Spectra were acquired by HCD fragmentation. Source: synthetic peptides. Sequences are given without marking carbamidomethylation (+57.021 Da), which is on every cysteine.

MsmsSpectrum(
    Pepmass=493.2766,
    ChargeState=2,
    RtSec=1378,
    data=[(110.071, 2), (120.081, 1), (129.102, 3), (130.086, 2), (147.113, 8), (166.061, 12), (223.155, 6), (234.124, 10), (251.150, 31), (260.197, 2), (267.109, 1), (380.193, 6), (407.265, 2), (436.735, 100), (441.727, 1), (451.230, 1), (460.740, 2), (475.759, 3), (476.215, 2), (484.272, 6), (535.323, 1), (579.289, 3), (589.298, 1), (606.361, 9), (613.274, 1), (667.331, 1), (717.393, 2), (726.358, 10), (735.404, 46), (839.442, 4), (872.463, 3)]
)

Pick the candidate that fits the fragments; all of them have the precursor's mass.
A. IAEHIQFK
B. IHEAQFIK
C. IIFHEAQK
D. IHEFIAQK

(B)
The number of matched b and y ions is 6 for A, 14 for B, 5 for C and 8 for D.

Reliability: 0.99
Peak assignments:
110.07,immonium H
120.08,immonium F
129.10,y(1)-H2O
130.09,y(1)-NH3
147.11,y(1)
223.16,a(2)
251.15,b(2)
260.20,y(2)
267.11,int(HE)
380.19,b(3)
407.27,y(3)
436.74,y(7)++
451.23,b(4)
476.22,int(EAQF)
484.27,p-H2O++
535.32,y(4)
579.29,b(5)
606.36,y(5)
717.39,y(6)-H2O
726.36,b(6)
735.40,y(6)
839.44,b(7)
872.46,y(7)